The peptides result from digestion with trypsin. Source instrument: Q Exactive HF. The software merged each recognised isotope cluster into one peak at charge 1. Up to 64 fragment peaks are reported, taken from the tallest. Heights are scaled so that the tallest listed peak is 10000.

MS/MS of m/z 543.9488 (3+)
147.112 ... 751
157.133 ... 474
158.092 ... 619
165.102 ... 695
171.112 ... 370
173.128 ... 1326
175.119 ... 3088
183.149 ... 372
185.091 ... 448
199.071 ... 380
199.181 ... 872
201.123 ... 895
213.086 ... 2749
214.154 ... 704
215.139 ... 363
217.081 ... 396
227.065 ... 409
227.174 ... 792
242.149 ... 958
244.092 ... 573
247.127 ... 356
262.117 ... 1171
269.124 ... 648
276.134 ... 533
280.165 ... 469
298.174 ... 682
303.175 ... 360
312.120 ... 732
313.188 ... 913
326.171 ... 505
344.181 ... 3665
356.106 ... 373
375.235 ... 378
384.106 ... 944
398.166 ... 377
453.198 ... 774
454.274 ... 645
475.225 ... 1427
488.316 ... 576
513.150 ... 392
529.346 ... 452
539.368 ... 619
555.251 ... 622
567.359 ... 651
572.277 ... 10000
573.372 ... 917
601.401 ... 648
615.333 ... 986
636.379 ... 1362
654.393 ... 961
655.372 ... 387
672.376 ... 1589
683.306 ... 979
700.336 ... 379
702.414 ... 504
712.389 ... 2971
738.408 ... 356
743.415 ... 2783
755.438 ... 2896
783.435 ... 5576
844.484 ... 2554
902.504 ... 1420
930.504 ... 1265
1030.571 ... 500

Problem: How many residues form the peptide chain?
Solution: 14 residues long.

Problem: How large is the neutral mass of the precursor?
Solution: The neutral mass is 1628.825 Da, from (m/z − 1.00728) × 3.

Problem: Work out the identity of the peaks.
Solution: 158.092 y1-NH3 | 175.119 y1 | 269.124 int PGN | 280.165 int PSL-H2O | 298.174 int PSL | 398.166 int PGNE | 454.274 b4 | 475.225 y4 | 539.368 a5 | 555.251 y5-NH3 | 567.359 b5 | 572.277 y5 | 636.379 b6-H2O | 654.393 b6 | 683.306 y6-NH3 | 700.336 y6 | 755.438 a7 | 783.435 b7 | 902.504 a8 | 930.504 b8

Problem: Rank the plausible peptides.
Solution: RPSLLSEFQPGNER - 99%

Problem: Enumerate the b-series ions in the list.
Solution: b4, b5, b6, b7 and b8.

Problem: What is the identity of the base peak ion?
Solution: Assignment for m/z 572.277: y5, i.e. the last 5 residues (PGNER), charge 1+.

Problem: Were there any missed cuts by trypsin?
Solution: No missed cleavages.